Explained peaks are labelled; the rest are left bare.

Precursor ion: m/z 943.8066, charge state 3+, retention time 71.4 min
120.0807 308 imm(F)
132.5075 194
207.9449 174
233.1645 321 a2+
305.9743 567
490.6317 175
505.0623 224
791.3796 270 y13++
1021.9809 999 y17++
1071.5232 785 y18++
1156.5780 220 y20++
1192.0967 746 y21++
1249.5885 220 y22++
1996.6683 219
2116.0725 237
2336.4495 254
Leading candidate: LFADAGLVC(cam)ITSFISPYTQDRNNAR 90%
Calculated mass: 2828.3916 Da
Matched intensity: 65%
Bond coverage: 6 of 24
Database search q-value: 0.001
Order not fixed by the main ion series: L1-A3, G6-L7, C9-S12, F13-R25

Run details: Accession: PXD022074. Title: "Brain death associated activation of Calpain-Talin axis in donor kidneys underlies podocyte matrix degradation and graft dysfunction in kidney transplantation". The sample is from Homo sapiens. The sample: run type: fraction series; material: kidney cortex biopsy, pooled; fraction: gel slice 10. Enzyme used for proteolysis: trypsin. Tandem mass spectra were obtained on Q Exactive HF.